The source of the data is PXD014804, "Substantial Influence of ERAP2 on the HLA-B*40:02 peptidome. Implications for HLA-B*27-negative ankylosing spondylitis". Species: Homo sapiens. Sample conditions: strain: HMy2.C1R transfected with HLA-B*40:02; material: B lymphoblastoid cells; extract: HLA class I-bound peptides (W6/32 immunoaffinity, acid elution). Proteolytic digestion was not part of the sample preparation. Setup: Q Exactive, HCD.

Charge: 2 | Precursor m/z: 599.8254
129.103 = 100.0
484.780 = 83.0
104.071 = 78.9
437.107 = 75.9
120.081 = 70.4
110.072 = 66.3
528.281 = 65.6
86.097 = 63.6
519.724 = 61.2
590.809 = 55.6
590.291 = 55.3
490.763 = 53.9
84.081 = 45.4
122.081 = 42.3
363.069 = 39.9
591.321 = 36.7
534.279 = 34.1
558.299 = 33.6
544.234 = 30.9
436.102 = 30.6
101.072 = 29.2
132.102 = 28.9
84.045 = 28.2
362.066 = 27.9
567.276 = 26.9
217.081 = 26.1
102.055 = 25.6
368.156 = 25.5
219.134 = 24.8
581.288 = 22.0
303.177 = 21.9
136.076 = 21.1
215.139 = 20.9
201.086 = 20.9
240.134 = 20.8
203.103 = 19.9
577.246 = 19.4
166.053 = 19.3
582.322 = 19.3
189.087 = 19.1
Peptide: TEHKNKLESL (prob. 90%)
Modified residues: none
Elemental formula: C51H87N15O18
Calculated mass: 1197.6354 Da
Mass error: +0.7 ppm
Share of listed intensity explained: 31%
Bond coverage: 4 of 9
Protein match: BAR/IMD domain-containing adapter protein 2-like 1 (BAIAP2L1, Q9UHR4)
Position in protein: 124-133
Observed mass: 1197.636 Da
Order not fixed by the main ion series: T1-E2, K4-E8
Fragment assignments:
y1: 132.102
y2: 219.134
y8++: 484.780
b3: 368.156
b8++: 490.763
b9++: 534.279
a2: 203.103
Imm-E-H2O: 84.045
Imm-K-NH3: 84.081
Imm-L/I: 86.097
Imm-E: 102.055
Imm-H: 110.072